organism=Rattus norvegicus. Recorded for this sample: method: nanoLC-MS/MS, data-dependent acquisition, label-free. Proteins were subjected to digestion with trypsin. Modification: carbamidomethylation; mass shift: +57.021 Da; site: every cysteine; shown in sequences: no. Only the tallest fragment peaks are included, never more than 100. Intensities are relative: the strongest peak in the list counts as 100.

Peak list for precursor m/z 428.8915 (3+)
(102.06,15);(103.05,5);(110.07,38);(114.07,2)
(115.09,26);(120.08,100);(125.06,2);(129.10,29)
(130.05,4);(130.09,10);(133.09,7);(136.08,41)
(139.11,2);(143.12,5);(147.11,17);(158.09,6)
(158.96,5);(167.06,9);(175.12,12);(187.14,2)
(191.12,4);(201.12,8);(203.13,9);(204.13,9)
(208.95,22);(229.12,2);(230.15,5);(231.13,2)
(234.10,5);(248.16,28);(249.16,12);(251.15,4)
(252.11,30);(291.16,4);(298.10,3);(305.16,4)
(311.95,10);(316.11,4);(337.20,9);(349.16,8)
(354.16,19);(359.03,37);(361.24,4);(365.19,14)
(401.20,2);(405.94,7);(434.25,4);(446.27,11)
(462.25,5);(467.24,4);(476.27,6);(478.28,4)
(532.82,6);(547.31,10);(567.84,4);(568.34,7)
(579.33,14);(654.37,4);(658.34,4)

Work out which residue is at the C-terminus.
Lysine, written K.

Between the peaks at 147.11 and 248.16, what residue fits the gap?
Observed difference: 101.05. Matching residue: threonine (T). Residue mass: 101.05.

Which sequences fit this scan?
GGHLPFEADITK (near certain, 99%)

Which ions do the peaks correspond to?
{"120.08": "F immonium", "110.07": "H immonium", "252.11": "b3", "129.10": "y1-H2O", "248.16": "y2", "147.11": "y1", "102.06": "E immonium", "365.19": "b4", "130.09": "y1-NH3", "547.31": "y5", "337.20": "a4", "201.12": "internal DI-CO", "476.27": "y4", "462.25": "b5", "230.15": "y2-H2O", "234.10": "b3-H2O", "434.25": "a5", "361.24": "y3", "316.11": "internal EAD", "658.34": "y6-H2O", "251.15": "internal HL", "305.16": "b6++", "298.10": "internal EAD-H2O", "401.20": "internal ADIT", "229.12": "internal DI", "231.13": "y2-NH3"}

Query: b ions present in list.
b3, b4, b5 and b6.

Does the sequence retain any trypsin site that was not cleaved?
No missed sites.